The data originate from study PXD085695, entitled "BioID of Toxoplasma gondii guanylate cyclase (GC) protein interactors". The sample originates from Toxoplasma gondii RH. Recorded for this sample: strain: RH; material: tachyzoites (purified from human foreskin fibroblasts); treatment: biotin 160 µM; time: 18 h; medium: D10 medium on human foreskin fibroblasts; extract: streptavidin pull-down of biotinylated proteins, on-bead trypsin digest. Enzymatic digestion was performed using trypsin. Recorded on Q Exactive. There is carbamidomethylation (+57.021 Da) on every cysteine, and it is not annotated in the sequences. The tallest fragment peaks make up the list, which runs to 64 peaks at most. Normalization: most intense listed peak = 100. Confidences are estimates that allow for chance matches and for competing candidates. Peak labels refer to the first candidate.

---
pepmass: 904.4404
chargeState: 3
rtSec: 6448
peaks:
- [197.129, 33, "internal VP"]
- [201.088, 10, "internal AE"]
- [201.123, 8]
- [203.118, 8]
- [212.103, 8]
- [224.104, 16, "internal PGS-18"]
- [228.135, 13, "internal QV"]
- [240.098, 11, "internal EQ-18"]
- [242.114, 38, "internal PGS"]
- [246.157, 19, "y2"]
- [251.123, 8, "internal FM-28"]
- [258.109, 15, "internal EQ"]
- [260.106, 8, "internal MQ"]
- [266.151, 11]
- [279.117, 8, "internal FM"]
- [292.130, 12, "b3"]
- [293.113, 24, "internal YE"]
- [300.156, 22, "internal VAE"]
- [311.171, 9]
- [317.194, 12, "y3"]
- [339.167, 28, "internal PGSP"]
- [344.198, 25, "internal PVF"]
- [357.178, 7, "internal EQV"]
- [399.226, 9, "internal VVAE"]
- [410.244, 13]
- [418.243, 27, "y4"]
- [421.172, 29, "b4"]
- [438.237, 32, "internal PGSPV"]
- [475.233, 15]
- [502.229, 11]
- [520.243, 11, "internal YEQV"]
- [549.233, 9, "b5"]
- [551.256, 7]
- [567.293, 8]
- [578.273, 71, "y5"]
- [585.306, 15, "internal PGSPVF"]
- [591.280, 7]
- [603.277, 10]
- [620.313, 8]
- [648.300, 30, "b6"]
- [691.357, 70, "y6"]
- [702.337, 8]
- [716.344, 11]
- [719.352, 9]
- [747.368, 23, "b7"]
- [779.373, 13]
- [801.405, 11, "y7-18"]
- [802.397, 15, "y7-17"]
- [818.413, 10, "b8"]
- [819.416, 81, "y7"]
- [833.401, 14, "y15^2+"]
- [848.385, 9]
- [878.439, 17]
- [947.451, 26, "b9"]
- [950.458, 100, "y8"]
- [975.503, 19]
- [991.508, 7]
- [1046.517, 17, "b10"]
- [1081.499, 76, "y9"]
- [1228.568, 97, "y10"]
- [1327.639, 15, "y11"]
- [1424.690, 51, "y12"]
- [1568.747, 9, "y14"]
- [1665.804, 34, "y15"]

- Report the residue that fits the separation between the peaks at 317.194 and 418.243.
  Here the gap is 101.049, a match for threonine (T) with its residue mass of 101.048.

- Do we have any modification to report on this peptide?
  Negative.

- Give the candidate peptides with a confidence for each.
  GAYEQVVAEVPGSPVFMMQLCTAAR
Reliability: confident

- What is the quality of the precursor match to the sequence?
  The m/z should be 904.4378 in theory, so the error is +2.8 ppm.